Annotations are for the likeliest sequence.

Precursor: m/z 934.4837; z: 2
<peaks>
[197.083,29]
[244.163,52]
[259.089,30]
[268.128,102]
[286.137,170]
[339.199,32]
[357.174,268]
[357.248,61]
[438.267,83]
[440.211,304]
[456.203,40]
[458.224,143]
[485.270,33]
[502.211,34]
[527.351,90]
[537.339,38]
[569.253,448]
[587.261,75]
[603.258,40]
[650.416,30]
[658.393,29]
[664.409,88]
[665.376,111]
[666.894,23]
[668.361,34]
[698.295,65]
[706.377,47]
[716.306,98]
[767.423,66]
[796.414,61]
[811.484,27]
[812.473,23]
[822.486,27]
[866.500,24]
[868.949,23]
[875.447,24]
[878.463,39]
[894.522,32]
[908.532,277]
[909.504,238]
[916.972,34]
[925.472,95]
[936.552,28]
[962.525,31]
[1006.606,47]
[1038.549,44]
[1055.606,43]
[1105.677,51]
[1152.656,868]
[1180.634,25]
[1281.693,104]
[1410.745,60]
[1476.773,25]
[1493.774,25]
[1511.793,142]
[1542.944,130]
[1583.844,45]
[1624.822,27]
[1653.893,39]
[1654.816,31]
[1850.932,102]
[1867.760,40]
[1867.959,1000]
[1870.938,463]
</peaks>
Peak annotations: 244.163 -> y2, 357.248 -> y3, 527.351 -> y5, 664.409 -> y6, 811.484 -> y7, 908.532 -> y8, 1055.606 -> y9, 1152.656 -> y10, 1281.693 -> y11, 1410.745 -> y12, 1511.793 -> y13, 1653.893 -> y15, 286.137 -> b3, 357.174 -> b4, 458.224 -> b5, 587.261 -> b6, 716.306 -> b7, 1624.822 -> b15, 1493.774 -> y13-H2O, 868.949 -> y16-H2O^2, 268.128 -> b3-H2O, 440.211 -> b5-H2O, 569.253 -> b6-H2O, 698.295 -> b7-H2O, 925.472 -> p-H2O^2, 1867.959 -> p, 665.376 -> internal PFHGLL
Interpretation: (+42.01)-ATAATEEPFPFHGLLPK
Confidence in the match: 99%
Competing matches: none
Chemical formula: C88H130N20O25; Calculated mass: 1866.9516 Da; Error: +0.7 ppm; Explained intensity: 69%; Backbone bonds with an ion: 13 of 16; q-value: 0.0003; Residues the ladder does not order: A1-T2, G13-L14, P16-K17

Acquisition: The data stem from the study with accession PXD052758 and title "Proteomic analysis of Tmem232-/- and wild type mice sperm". The biological source of the sample is Mus musculus. Recorded for this sample: material: sperm from caudal epididymis; time: 8 weeks old; multiplexed genotypes: Tmem232 knockout and wild type. Digestion protease: trypsin. MS used: timsTOF Pro. Note that fragments of known charge are reported as if singly charged.